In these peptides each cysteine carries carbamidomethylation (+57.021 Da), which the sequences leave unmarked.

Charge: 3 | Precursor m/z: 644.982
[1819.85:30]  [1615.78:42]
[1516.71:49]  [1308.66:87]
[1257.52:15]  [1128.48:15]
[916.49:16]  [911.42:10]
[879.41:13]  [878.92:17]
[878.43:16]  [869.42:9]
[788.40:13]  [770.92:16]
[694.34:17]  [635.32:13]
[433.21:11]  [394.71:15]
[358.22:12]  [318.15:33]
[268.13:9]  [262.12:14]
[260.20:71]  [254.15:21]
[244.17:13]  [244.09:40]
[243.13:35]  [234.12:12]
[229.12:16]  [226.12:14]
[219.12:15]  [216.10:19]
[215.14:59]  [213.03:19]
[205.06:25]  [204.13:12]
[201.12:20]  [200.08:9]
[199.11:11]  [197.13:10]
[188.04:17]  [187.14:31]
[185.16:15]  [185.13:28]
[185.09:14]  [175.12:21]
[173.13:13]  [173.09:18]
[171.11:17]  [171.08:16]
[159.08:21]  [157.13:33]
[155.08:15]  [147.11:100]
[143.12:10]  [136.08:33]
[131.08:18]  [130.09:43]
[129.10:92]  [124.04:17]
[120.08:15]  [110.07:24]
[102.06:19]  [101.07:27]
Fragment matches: Q immonium (101.07) | E immonium (102.06) | y1-H2O (129.10) | y1-NH3 (130.09) | a2 (143.12) | y1 (147.11) | b2 (171.11) | b3-CH4SO (254.15) | y2 (260.20) | b3 (318.15) | y11-NH3++ (635.32) | y12++ (694.34) | y13 (1516.71) | y14 (1615.78) | y16 (1819.85)
Rank 1: IGM(ox)VETNSQDRPVDDIK (confidence 90%)
Modifications: oxidation on M3 | Elemental formula: C79H133N23O31S | Bonds covered: 7 of 16 | Protein: Peptidyl-prolyl cis-trans isomerase-like 1 isoform X1 (ppil1, A0AC58JRN1) | Residues: 142-158 | Species: Danio rerio

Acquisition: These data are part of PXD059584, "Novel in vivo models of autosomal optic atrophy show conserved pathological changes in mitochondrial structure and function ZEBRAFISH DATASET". Source organism: Danio rerio. The sample: material: larval heads. The enzyme used for digestion was trypsin. Measurements were performed with Q Exactive as the instrument. Peaks come from MaxQuant's processed lists, in which most multiply charged fragments are given as 1+.